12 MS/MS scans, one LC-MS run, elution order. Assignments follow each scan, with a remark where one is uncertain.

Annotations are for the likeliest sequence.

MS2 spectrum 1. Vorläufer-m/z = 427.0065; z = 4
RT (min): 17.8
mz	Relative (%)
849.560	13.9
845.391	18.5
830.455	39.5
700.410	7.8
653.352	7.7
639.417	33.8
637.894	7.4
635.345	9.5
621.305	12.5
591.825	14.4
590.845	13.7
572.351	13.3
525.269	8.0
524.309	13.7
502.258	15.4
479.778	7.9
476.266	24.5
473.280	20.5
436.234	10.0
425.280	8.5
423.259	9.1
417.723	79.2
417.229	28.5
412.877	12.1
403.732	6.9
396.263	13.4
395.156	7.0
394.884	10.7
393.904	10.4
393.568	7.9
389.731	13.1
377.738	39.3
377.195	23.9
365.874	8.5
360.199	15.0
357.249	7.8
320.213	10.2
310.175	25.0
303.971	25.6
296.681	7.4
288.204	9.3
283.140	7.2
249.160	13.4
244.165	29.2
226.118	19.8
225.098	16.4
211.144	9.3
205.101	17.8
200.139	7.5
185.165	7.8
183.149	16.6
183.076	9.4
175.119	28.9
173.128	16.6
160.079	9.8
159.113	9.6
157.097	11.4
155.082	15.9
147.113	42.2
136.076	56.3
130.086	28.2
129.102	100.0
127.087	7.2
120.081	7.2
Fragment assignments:
ion	m/z
y1+ +K	147.113
y2+ +P	244.165
y3+ +L	357.249
y6+ +PGK	639.417
y6++	320.213
y8+ +PL	849.560
y8++	425.280
y12++	637.894
y1-H2O+	129.102
y1-NH3+	130.086
Proposed sequence: TNKSPEAKPLPGKLPK
Confidence: 90%
Other possibilities: -
PTMs: none; Molecular formula: C77H133N21O22; Calculated mass: 1703.9934 Da; Bonds covered: 6 of 15; Order not shown by the fragments: T1-S4, P5-K8, P9-L10, P11-K13

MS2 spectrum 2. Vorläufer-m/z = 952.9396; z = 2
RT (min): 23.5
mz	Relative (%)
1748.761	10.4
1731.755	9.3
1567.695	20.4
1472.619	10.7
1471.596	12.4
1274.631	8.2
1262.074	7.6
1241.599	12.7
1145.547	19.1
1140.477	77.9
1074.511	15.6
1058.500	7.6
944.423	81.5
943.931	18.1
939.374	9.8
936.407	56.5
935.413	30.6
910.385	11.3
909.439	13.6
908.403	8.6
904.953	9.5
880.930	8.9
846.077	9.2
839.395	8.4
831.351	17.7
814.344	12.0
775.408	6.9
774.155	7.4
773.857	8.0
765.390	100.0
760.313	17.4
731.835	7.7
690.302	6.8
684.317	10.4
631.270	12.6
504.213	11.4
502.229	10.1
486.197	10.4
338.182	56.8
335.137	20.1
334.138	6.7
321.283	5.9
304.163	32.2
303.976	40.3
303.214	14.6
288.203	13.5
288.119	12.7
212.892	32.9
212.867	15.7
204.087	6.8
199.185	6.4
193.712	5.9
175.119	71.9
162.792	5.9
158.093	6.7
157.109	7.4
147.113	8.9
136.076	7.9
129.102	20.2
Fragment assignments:
ion	m/z
y1+ +R	175.119
y2+ +Y	338.182
y7+	765.390
y10+ +PPD	1074.511
y11+ +A	1145.547
y16+	1748.761
b4+	502.229
b5+ +E	631.270
b6+ +E	760.313
b7+ +A	831.351
b10+ +PPD	1140.477
b13++ +GAV	684.317
b15+ +AE	1567.695
y1-H2O+	157.109
y1-NH3+	158.093
y16-NH3+	1731.755
b8-H2O+	910.385
prec-H2O++	943.931
prec-NH3++	944.423
immonium Y	136.076
Proposed sequence: RSEEEEAPPDGAVAEYR
Confidence: 99%
Other possibilities: -
PTMs: none; Molecular formula: C79H121N23O32; Calculated mass: 1903.8548 Da; Bonds covered: 9 of 16; Order not shown by the fragments: S2-E4, P8-D10, G11-V13, A14-E15

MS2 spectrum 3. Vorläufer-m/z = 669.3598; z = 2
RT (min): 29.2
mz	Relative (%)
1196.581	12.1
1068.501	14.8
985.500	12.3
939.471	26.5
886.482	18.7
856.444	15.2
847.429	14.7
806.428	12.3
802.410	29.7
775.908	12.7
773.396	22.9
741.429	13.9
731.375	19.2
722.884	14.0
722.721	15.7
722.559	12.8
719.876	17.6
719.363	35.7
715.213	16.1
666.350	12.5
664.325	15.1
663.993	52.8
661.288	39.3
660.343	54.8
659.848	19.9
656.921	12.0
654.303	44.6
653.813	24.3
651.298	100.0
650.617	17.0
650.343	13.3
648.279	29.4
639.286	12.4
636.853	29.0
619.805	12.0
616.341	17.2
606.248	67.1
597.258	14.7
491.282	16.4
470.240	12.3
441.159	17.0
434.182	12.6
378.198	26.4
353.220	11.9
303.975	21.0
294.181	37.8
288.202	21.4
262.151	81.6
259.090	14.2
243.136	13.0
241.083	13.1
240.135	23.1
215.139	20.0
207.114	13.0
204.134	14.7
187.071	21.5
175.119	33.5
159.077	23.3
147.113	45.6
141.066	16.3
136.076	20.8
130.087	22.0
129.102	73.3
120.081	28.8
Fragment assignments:
ion	m/z
y1+ +K	147.113
y2+ +G	204.134
y4+ +SS	378.198
y5+ +L	491.282
y7+ +HL	741.429
y8+ +D	856.444
y9+ +E	985.500
b2+ +(pyro)-QK	240.135
b3+ +I	353.220
b7+	847.429
y1-H2O+	129.102
y1-NH3+	130.087
prec-H2O++	660.343
Proposed sequence: (pyro)-QKIEDHLLSSGK
Confidence: 99%
Other possibilities: -
PTMs: cyclisation to pyroglutamate on the N-terminus; Molecular formula: C58H96N16O20; Calculated mass: 1336.6987 Da; Bonds covered: 8 of 11; Order not shown by the fragments: Q1-K2, H6-L7

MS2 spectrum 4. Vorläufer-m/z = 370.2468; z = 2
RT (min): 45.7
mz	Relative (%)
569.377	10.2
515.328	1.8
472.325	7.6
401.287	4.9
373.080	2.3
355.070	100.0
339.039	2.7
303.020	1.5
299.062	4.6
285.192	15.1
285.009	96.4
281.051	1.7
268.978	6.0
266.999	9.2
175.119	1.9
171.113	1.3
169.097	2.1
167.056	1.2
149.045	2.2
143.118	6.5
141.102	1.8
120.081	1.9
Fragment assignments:
ion	m/z
y1+ +R	175.119
y3+ +LL	401.287
y4+ +A	472.325
y5+ +P	569.377
y5++	285.192
b2+ +GL	171.113
a2+	143.118
Proposed sequence: GLPALLR
Confidence: 95%
Other possibilities: -
PTMs: none; Molecular formula: C34H62N10O8; Calculated mass: 738.4752 Da; Bonds covered: 4 of 6; Order not shown by the fragments: G1-L2

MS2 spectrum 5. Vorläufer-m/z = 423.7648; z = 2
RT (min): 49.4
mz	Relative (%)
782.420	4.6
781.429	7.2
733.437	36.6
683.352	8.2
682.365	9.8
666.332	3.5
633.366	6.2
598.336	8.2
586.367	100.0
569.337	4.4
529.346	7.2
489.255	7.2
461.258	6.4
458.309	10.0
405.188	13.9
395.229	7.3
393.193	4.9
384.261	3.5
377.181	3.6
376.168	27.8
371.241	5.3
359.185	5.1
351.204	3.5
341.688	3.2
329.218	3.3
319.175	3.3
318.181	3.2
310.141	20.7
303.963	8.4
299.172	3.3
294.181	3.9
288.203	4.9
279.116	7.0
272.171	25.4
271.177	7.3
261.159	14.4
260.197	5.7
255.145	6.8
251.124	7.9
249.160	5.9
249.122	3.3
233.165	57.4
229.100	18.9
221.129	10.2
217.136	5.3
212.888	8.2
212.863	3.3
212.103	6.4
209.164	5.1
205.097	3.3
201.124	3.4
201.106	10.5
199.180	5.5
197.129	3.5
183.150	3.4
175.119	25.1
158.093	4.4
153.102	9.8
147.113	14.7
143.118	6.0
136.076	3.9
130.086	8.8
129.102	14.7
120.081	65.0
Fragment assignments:
ion	m/z
y1+ +R	175.119
y2+ +L	288.203
y4+ +QL	529.346
y5+ +G	586.367
y6+ +F	733.437
b2+ +LF	261.159
b3+ +G	318.181
y1-NH3+	158.093
y2-NH3+	271.177
y3-NH3+	384.261
y5-NH3+	569.337
a2+	233.165
internal FG	205.097
internal GQL	299.172
immonium F	120.081
Proposed sequence: LFGQLLR
Confidence: 98%
Other possibilities: -
PTMs: none; Molecular formula: C40H67N11O9; Calculated mass: 845.5123 Da; Bonds covered: 5 of 6; Order not shown by the fragments: Q4-L5

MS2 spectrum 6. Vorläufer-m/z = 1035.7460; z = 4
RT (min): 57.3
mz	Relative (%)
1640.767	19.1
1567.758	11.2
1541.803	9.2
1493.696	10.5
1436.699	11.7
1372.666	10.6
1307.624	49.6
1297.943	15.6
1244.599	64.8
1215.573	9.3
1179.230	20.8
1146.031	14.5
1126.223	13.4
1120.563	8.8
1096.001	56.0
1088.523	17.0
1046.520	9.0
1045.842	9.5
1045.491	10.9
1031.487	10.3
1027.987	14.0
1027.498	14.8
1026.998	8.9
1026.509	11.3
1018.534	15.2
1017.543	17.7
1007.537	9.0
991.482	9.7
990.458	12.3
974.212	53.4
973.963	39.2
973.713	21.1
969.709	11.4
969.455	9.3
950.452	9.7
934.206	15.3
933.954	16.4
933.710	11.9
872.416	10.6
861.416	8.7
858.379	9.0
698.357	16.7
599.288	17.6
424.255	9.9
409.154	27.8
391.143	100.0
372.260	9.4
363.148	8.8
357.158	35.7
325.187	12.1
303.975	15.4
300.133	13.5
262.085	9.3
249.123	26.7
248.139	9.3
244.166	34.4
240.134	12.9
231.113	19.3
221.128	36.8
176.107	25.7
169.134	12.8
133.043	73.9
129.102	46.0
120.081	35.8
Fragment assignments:
ion	m/z
y2+ +PK	244.166
y3+ +K	372.260
y12+	1493.696
y13+ +F	1640.767
y18++	1096.001
y22++	1307.624
y29+++	1179.230
y31+++ +PV	1244.599
y32+++ +C(cam)	1297.943
y32++++	973.713
b2+ +FT	249.123
b3+ +C(cam)	409.154
y1-H2O+	129.102
y14-H2O++	861.416
b2-H2O+	231.113
b3-H2O+	391.143
a2+	221.128
prec-NH3++++	1031.487
internal TC(cam)	262.085
internal PVQ	325.187
internal C(cam)PV	357.158
internal PVQV	424.255
internal PVC(cam)LE	599.288
internal PVC(cam)LEV	698.357
immonium F	120.081
immonium C(cam)	133.043
y32++++ M+1	973.963
y32++++ M+2	974.212
Proposed sequence: FTC(cam)PVC(cam)LEVYEKPVQVPC(cam)GHVFC(cam)SAC(cam)LQEC(cam)LKPK
Confidence: 90%
Other possibilities: -
PTMs: carbamidomethylation on C3, carbamidomethylation on C6, carbamidomethylation on C18, carbamidomethylation on C23, carbamidomethylation on C26 and carbamidomethylation on C30; Molecular formula: C181H283N47O52S6; Calculated mass: 4138.9270 Da; Bonds covered: 9 of 33; Order not shown by the fragments: F1-T2, P4-V5, C6-K12, P13-V16, P17-V21, C23-L31, P33-K34

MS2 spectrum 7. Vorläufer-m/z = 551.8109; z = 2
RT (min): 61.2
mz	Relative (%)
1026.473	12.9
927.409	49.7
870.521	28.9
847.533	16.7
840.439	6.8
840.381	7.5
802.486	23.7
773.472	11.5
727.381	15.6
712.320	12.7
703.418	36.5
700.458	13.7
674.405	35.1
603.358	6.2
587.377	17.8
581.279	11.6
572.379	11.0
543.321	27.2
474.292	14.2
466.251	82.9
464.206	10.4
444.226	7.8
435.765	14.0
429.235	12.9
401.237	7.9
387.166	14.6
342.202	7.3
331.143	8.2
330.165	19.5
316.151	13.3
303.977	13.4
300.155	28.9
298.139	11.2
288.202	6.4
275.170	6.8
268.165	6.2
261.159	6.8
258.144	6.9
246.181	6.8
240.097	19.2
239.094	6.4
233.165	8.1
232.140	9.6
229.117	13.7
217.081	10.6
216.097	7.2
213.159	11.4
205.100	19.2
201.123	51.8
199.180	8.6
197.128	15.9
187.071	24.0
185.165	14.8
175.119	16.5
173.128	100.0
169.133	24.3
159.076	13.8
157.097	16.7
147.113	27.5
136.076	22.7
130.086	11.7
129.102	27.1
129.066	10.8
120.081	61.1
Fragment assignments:
ion	m/z
y1+ +R	175.119
y2+ +L	288.202
y5+ +MAL	603.358
y6+ +A	674.405
y7+ +V	773.472
y8+ +P	870.521
y8++	435.765
a2+	205.100
Proposed sequence: TMPVAMALLR
Confidence: 90%
Other possibilities: -
PTMs: none; Molecular formula: C48H87N13O12S2; Calculated mass: 1101.6039 Da; Bonds covered: 6 of 9; Order not shown by the fragments: T1-M2, M6-L8
Apparently also in the isolation window: SIVTDLVSQMDPHGR (3+, m/z 552.28): b2+ 201.123, y2+ 232.140, b4+ 401.237, y4+ 466.251, y5+ 581.279, y6+ 712.320, y7+ 840.381, y8+ 927.409, y9+ 1026.473

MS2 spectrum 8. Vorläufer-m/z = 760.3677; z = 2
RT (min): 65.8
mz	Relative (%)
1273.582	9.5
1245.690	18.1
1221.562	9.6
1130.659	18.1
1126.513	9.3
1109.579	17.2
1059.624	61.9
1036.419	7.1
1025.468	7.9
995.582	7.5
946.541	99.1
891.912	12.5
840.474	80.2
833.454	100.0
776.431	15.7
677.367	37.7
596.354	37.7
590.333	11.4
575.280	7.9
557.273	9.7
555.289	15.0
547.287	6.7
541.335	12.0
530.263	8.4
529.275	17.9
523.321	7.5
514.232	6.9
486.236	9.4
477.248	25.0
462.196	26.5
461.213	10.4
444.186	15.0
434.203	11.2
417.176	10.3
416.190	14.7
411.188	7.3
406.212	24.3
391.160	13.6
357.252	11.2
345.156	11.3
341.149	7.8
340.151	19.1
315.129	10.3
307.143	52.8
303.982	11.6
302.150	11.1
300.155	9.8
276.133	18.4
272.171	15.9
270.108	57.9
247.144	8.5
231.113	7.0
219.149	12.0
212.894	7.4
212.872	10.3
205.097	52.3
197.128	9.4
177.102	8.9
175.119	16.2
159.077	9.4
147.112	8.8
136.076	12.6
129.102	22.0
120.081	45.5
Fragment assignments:
ion	m/z
y1+ +R	175.119
y8+	1025.468
y9+ +T	1126.513
y10+ +F	1273.582
b2+ +VF	247.144
b4-H2O+	477.248
a2+	219.149
immonium F	120.081
Proposed sequence: VFFTTEEASWFR
Confidence: 80%
Other possibilities: KRDEEEEEASGLK (confidence 10%)
Apparently also in the isolation window: FGANAILGVSLAVC(cam)K (2+, m/z 760.42): y1+ 147.112, b2+ 205.097, b3+ 276.133, y2+ 307.143, y3+ 406.212, b5+ 461.213, y5+ 590.333, y6+ 677.367, y7+ 776.431, y8+ 833.454, y9+ 946.541, y10+ 1059.624, y11+ 1130.659

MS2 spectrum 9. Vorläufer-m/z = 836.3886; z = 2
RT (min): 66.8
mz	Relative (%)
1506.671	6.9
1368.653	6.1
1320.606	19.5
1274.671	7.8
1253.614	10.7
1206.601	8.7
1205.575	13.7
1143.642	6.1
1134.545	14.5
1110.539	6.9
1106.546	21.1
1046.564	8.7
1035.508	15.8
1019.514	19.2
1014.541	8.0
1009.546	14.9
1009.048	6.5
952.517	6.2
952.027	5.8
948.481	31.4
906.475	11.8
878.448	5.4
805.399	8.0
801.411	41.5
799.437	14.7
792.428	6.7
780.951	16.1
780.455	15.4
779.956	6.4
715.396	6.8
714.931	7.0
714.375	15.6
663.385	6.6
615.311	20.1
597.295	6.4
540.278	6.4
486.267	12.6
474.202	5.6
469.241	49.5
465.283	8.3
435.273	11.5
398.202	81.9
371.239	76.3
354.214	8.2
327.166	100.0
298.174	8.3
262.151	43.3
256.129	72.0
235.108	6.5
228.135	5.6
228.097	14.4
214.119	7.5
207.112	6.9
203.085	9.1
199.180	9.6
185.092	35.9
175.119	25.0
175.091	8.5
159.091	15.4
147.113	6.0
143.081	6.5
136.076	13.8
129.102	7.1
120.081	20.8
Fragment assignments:
ion	m/z
y1+ +R	175.119
y3+ +LF	435.273
y5+ +LD	663.385
y6+ +E	792.428
y7+ +N	906.475
y8+ +E	1035.508
y9+ +A	1106.546
y10+ +F	1253.614
y11+ +D	1368.653
b2+ +MA	203.085
a2+	175.091
immonium F	120.081
Proposed sequence: MATDFAENELDLFR
Confidence: 90%
Other possibilities: -
PTMs: none; Molecular formula: C73H110N18O25S; Calculated mass: 1670.7610 Da; Bonds covered: 10 of 13; Order not shown by the fragments: M1-A2, L10-D11, L12-F13

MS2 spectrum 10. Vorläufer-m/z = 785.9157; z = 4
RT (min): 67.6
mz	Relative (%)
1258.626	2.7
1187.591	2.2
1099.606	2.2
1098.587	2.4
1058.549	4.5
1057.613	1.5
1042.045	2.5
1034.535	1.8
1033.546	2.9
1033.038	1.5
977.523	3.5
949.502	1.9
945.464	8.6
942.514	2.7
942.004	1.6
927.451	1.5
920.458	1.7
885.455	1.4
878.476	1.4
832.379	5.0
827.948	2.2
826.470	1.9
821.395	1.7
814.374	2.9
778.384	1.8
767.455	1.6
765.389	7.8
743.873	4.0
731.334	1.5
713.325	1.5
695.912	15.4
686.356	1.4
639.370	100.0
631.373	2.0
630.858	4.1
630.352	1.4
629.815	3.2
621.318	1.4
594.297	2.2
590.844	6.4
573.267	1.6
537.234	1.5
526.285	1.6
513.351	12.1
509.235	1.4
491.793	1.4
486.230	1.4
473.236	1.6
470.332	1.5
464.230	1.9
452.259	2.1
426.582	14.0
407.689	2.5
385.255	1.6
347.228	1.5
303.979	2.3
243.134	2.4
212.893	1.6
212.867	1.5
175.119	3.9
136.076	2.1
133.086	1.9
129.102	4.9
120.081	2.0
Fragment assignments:
ion	m/z
y1+ +R	175.119
y17++	942.004
y18++ +A	977.523
y19++ +E	1042.045
b10+	1058.549
b11+ +E	1187.591
b11++	594.297
b12+ +A	1258.626
b12++	629.815
y8-NH3+	885.455
y19-H2O++	1033.038
y19-NH3++	1033.546
y17++ M+1	942.514
Proposed sequence: SLEEEKAAVTEAVRALLANQDSGEVQQVR
Confidence: 60%
Other possibilities: -

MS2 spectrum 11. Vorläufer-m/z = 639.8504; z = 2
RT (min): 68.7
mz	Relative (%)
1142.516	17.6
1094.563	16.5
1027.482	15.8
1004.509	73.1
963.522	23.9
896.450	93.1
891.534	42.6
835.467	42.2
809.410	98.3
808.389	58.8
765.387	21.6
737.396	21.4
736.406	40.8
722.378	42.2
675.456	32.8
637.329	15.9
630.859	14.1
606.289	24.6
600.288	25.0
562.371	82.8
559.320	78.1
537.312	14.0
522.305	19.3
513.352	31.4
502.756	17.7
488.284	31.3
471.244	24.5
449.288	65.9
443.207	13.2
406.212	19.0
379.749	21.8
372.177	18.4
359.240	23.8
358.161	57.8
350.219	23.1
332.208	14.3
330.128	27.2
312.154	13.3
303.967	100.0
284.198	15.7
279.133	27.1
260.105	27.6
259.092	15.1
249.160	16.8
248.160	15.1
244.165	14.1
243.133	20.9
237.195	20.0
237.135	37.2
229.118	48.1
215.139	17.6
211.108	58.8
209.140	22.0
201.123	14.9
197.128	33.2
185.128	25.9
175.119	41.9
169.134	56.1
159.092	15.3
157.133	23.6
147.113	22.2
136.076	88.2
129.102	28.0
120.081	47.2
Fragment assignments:
ion	m/z
y1+ +R	175.119
y4+ +FLS	522.305
y5+ +D	637.329
y6+ +V	736.406
y7+ +V	835.467
y8+ +Q	963.522
y9+ +M	1094.563
b2+ +AL	185.128
a2+	157.133
immonium F	120.081
Proposed sequence: ALMQVVDFLSR
Confidence: 90%
Other possibilities: -
PTMs: none; Molecular formula: C57H95N15O16S; Calculated mass: 1277.6802 Da; Bonds covered: 7 of 10; Order not shown by the fragments: A1-L2, F8-S10

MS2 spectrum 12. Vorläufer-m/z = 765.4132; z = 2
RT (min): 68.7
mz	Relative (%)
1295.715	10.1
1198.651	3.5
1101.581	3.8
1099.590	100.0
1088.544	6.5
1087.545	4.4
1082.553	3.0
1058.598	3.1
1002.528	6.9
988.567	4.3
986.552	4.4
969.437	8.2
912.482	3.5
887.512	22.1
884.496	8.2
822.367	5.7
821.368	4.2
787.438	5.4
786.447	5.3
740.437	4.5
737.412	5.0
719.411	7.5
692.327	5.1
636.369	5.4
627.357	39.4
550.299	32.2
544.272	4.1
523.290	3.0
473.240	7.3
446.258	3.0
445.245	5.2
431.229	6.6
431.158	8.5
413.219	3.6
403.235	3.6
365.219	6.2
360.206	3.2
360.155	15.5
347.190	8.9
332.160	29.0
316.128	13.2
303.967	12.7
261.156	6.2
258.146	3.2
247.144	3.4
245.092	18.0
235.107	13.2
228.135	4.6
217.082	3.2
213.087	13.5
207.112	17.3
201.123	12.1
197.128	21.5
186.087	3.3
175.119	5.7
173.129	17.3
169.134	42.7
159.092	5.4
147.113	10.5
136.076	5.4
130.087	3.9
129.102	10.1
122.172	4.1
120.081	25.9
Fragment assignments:
ion	m/z
y1+ +R	175.119
y5+	627.357
y6+ +L	740.437
y7+ +F	887.512
y8+ +D	1002.528
y9+ +P	1099.590
y9++	550.299
y10+ +V	1198.651
y11+ +P	1295.715
b2+ +SF	235.107
b3+ +P	332.160
b4+ +V	431.229
y9-NH3+	1082.553
b4-H2O+	413.219
a2+	207.112
a4+	403.235
internal PV-CO	169.134
internal PV	197.128
internal PD	213.087
internal PDF	360.155
internal PDFL	473.240
immonium F	120.081
Proposed sequence: SFPVPDFLPNQLR
Confidence: 99%
Other possibilities: -
PTMs: none; Molecular formula: C72H108N18O19; Calculated mass: 1528.8038 Da; Bonds covered: 8 of 12; Order not shown by the fragments: S1-F2, P9-L12

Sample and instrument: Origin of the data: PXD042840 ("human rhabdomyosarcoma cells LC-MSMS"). Material from Homo sapiens was analysed. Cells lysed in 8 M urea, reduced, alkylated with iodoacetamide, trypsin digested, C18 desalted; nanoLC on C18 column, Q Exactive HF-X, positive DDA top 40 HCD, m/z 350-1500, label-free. Recorded for this sample: strain: RD cell line; EV-A71 strain H; material: cells; medium: DMEM with 2% FBS; treatment: EV-A71 infection + vehicle (PBS); dose: MOI 0.01; time: 24 h. The protease used was trypsin. These are HCD spectra.